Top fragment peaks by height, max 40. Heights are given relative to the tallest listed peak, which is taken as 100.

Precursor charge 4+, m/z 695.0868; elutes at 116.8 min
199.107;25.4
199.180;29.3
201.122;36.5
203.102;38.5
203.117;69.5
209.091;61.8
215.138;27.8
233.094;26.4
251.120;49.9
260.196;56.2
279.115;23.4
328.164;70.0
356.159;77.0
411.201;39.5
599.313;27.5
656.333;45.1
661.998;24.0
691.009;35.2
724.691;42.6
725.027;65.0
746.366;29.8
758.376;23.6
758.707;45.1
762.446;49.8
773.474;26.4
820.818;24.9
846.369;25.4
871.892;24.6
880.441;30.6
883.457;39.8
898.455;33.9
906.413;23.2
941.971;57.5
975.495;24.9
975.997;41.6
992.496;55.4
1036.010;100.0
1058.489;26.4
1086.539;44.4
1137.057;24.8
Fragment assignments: 199.107 = a(2); 203.102 = internal-TT; 209.091 = b(2)-H2O; 233.094 = internal-MT; 251.120 = internal-FM-CO; 260.196 = y(2); 279.115 = internal-FM; 356.159 = b(3)-H2O; 661.998 = y(17) 3+; 691.009 = y(18) 3+; 724.691 = y(19) 3+; 725.027 = y(19) 3+ isotope; 758.376 = y(20) 3+; 758.707 = y(20) 3+ isotope; 762.446 = y(7); 898.455 = y(15) 2+; 941.971 = y(16) 2+; 992.496 = y(17) 2+; 1036.010 = y(18) 2+; 1086.539 = y(19) 2+; 1137.057 = y(20) 2+
Candidate: EPFMTTSTSEVYRGEYHGFQVAIK, probability 0.90
Elemental formula: C125H185N31O39S
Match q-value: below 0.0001
Protein: Mixed lineage kinase domain like pseudokinase (MLKL, A0A671U2W2)
Position in protein: 202-225
Taxon: Sparus aurata
Neutral mass: 2776.318 Da
Residues the ladder does not order: E1-M4, E10-H17, G18-A22, I23-K24

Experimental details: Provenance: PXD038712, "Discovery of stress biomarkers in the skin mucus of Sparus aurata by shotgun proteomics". Origin (species): Sparus aurata. Conditions of this sample: material: skin mucus; treatment: hypoxia. Protein cleavage by trypsin. Tandem mass spectra were obtained on Q Exactive.